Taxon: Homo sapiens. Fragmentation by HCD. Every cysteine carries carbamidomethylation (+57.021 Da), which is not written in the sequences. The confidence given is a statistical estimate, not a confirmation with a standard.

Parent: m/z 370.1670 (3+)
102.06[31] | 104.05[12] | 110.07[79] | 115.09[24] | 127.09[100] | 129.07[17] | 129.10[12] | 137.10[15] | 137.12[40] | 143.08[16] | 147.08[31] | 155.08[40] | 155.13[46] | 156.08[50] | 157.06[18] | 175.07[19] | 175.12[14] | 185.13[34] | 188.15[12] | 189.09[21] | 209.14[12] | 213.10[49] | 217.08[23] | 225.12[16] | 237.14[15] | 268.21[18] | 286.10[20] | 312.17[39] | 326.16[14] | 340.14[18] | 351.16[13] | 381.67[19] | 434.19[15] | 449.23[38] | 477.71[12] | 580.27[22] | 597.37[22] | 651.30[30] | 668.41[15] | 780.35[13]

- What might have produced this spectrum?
  GPSSEAMHVGH
Probability correct: 99%

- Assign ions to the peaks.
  [(156.08, "y1"), (213.10, "y2"), (312.17, "y3"), (449.23, "y4"), (225.12, "y4²⁺"), (580.27, "y5"), (651.30, "y6"), (326.16, "y6²⁺"), (780.35, "y7"), (434.19, "y8²⁺"), (477.71, "y9²⁺"), (351.16, "y10³⁺"), (155.08, "b2"), (381.67, "y7-H2O²⁺"), (127.09, "a2"), (147.08, "internal SS-CO"), (157.06, "internal SS-H2O"), (175.07, "internal SS"), (189.09, "internal SE-CO"), (209.14, "internal HV-CO"), (217.08, "internal SE"), (237.14, "internal HV"), (340.14, "internal AMH"), (102.06, "E immonium"), (104.05, "M immonium"), (110.07, "H immonium")]